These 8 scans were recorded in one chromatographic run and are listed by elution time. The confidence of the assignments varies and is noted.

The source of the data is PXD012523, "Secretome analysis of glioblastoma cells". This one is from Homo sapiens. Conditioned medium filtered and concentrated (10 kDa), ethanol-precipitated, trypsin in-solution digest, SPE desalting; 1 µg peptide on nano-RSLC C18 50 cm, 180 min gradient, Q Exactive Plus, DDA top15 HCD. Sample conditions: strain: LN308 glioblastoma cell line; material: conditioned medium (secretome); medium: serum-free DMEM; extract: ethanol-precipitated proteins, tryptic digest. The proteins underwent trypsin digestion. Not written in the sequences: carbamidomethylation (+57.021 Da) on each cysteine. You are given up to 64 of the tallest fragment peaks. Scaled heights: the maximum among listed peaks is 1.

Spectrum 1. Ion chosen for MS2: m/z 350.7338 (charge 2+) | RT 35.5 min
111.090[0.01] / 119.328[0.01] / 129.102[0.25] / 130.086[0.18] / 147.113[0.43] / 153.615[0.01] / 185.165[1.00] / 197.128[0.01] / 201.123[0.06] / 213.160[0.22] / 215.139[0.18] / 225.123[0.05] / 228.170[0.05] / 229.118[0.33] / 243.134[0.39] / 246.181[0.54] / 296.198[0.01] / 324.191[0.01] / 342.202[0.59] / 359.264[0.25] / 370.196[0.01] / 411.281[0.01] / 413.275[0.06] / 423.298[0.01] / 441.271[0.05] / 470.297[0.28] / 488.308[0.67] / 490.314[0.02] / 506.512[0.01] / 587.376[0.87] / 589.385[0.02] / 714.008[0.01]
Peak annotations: none made
Candidates, best first: no reliable match
Neutral mass: 699.453 Da

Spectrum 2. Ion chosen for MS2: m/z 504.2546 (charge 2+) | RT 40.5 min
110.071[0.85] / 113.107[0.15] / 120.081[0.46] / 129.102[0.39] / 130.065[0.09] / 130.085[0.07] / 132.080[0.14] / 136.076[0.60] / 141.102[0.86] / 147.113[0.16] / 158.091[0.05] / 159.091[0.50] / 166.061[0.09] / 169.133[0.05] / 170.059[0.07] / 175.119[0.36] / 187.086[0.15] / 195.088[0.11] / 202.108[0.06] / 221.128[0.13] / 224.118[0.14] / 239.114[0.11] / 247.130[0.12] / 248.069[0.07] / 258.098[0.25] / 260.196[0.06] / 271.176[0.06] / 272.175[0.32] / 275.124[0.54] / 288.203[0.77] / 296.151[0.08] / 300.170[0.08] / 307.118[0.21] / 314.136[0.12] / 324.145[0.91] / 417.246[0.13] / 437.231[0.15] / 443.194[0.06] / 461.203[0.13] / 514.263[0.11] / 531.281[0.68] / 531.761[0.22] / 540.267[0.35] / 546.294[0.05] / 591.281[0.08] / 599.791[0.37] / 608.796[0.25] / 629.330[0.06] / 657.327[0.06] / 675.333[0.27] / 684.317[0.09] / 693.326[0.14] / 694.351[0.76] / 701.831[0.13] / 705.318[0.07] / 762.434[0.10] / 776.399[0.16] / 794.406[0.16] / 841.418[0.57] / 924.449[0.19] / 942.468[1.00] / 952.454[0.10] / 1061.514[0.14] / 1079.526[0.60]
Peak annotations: none made
Candidates, best first: no confident match
Neutral mass: 1006.495 Da

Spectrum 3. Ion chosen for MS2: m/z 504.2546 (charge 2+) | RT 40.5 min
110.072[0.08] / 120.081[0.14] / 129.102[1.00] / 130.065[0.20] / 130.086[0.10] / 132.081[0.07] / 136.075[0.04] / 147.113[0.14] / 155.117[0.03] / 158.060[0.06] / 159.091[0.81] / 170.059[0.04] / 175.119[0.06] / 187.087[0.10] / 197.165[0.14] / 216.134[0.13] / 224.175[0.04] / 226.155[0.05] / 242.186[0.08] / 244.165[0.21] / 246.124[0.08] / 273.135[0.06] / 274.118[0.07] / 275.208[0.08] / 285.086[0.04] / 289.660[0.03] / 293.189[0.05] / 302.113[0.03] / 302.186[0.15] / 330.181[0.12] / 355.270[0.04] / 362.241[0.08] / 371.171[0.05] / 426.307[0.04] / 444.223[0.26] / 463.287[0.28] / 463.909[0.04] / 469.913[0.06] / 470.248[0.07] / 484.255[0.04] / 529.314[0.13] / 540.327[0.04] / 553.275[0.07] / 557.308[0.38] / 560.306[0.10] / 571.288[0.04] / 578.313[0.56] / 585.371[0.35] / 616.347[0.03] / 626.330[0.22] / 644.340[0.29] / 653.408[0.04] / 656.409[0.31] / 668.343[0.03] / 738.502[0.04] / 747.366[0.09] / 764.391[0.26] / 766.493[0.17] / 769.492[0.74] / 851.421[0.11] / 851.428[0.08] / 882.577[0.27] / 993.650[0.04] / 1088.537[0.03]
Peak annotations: none made
Candidates, best first: no peptide assigned
Neutral mass: 1006.495 Da

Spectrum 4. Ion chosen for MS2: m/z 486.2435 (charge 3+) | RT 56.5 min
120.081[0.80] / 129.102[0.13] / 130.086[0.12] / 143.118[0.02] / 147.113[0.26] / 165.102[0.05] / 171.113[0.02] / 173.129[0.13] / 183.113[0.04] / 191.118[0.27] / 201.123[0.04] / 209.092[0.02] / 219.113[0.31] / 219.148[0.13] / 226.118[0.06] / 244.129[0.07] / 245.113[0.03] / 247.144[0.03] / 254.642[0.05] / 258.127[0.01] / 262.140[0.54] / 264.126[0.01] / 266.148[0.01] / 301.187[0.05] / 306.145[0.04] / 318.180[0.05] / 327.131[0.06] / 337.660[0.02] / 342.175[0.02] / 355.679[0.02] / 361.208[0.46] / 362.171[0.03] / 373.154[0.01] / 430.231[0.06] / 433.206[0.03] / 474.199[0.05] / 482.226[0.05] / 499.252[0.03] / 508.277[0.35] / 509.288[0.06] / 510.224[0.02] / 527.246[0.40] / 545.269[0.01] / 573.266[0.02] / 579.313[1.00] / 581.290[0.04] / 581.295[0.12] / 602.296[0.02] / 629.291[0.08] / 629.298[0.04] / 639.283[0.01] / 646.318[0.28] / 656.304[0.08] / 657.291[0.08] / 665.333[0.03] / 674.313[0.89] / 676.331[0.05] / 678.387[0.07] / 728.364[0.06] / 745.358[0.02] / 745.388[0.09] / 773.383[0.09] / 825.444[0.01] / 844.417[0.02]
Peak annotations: none made
Candidates, best first: unknown
Neutral mass: 1455.709 Da

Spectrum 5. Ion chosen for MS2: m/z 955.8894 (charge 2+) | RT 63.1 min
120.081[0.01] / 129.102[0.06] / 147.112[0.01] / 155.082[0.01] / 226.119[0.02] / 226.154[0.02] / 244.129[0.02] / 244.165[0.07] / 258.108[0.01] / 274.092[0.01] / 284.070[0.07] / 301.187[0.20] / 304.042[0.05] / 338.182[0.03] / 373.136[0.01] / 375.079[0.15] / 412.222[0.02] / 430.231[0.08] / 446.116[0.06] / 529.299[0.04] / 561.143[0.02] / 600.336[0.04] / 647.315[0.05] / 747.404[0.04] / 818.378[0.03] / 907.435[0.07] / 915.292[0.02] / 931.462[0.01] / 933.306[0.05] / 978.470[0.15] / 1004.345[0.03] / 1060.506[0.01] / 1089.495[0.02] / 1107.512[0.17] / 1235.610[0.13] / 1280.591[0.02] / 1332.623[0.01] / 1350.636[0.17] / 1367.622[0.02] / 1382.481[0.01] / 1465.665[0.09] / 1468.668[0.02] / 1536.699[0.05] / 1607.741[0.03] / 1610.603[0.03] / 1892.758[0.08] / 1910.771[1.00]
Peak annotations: none made
Candidates, best first: none found
Neutral mass: 1909.764 Da

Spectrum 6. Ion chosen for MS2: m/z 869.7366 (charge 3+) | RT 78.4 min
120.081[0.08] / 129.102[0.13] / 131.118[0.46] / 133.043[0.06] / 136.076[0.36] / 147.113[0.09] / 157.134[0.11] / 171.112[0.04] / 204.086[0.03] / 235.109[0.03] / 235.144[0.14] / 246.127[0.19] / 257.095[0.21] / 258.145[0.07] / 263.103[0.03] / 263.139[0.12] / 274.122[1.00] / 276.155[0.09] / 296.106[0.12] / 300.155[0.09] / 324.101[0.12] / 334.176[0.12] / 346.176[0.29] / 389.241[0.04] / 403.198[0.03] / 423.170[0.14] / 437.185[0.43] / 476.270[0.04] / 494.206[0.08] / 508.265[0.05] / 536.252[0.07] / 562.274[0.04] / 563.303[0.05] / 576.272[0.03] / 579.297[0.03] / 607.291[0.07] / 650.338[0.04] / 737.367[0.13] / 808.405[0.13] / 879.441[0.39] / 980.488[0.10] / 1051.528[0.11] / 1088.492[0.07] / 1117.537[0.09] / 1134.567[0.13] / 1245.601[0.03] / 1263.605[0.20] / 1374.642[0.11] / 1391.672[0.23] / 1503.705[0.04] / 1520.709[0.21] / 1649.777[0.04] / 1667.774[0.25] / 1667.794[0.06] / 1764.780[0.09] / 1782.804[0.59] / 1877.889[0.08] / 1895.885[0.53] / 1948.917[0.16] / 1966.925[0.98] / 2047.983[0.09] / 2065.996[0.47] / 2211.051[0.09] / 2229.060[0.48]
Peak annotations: none made
Candidates, best first: not identified
Neutral mass: 2606.188 Da

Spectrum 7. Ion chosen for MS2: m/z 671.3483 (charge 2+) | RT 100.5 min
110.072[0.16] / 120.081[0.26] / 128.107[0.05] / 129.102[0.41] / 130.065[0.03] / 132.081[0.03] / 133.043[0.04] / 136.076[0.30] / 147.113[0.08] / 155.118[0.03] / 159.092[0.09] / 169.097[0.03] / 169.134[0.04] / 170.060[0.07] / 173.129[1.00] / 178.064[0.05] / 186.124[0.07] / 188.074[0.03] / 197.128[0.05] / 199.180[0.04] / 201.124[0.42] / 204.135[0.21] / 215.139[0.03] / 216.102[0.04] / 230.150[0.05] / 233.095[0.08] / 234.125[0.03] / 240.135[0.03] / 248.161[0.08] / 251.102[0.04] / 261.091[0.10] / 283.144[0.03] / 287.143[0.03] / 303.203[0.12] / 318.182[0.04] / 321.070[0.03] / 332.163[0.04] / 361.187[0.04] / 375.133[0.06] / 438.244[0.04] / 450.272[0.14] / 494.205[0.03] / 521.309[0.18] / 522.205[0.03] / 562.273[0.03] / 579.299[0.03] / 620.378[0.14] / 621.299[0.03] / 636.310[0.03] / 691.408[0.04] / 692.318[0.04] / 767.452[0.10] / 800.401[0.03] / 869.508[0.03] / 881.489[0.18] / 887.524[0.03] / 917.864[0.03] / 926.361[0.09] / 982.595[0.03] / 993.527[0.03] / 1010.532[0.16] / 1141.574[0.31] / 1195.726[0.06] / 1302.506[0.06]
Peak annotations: none made
Candidates, best first: unassigned
Neutral mass: 1340.682 Da

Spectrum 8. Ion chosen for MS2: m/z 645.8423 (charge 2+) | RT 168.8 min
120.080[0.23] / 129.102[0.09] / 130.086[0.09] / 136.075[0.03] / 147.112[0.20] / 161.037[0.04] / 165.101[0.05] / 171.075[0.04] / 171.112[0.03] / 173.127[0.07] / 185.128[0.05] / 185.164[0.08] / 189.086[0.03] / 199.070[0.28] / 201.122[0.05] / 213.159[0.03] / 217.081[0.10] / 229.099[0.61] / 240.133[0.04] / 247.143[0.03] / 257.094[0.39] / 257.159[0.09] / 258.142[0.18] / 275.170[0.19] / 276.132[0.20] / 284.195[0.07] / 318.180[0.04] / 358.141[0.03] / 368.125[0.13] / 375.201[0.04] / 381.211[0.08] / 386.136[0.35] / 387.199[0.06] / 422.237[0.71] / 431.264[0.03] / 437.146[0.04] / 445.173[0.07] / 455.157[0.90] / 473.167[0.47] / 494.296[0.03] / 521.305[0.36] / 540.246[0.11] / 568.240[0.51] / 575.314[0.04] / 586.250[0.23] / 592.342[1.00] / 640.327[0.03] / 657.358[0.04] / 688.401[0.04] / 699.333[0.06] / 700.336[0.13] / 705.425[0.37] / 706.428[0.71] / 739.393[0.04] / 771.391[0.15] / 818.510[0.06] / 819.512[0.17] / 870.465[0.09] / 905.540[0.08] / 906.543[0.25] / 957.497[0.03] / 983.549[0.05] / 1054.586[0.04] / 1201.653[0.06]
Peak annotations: none made
Candidates, best first: none found
Neutral mass: 1289.670 Da